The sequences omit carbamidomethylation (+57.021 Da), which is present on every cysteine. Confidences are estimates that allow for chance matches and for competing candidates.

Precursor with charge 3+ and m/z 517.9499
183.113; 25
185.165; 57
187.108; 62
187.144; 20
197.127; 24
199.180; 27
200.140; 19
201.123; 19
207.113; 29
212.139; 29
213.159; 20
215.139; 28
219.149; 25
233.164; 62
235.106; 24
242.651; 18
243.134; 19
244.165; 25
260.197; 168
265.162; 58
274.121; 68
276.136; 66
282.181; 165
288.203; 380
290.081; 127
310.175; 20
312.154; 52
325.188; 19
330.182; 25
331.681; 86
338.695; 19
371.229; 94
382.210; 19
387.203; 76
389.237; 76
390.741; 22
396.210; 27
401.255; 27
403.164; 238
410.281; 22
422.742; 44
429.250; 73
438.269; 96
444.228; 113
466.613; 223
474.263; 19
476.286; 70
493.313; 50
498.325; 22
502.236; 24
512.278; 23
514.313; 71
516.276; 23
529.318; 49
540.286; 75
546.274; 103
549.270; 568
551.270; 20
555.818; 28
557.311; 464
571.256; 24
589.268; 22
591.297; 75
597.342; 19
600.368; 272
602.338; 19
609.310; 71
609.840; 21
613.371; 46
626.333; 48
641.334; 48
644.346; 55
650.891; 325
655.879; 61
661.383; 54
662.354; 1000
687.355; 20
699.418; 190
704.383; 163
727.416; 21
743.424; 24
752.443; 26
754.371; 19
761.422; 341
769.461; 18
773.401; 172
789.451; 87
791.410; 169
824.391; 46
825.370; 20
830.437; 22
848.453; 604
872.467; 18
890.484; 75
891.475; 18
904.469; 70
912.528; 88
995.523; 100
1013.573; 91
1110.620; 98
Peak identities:
ion	m/z
y2 +IK	260.197
y3 +E	389.237
y4 +C	549.270
y5 +L	662.354
y5 2+	331.681
y6 +V	761.422
y7 +S	848.453
y8 +F	995.523
b2 +M[+15.9949]K	276.136
b4 +PA	444.228
b5 +L	557.311
b6 +F	704.383
b7 +S	791.410
b7 2+	396.210
b8 +V	890.484
y3-H2O	371.229
y5-H2O	644.346
y7-H2O	830.437
b2-CH4SO	212.139
b5-CH4SO	493.313
b5-NH3	540.286
b6-NH3	687.355
b7-CH4SO	727.416
b7-H2O	773.401
b7-H2O 2+	387.203
b8-H2O	872.467
a5	529.318
precursor-NH3 3+	512.278
VL-CO internal	185.165
SV internal	187.108
FS-CO internal	207.113
VL internal	213.159
EI-CO internal	215.139
FS internal	235.106
EI internal	243.134
LC internal	274.121
PAL internal	282.181
CE internal	290.081
LCE internal	403.164
PALF internal	429.250
VLCE internal	502.236
Shortlist:
#1 M[+15.9949]KPALFSVLCEIK | 0.99
Molecular formula: C70H118N16O19S2 | Calculated monoisotopic mass: 1550.8201 Da | Intensity explained: 61% | Observed mass: 1550.828 Da

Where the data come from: Sample species: Homo sapiens. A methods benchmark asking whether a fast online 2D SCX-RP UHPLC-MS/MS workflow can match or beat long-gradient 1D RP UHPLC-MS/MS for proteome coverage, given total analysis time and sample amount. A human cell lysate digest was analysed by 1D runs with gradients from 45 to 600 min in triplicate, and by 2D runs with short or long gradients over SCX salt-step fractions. Experimental condition: run type: fraction series; material: cell lysate tryptic digest; method: 2D SCX-RP UHPLC-MS/MS, long gradients; fraction: SCX 100 mM salt step. Digestion was done with trypsin. Dissociation method: HCD.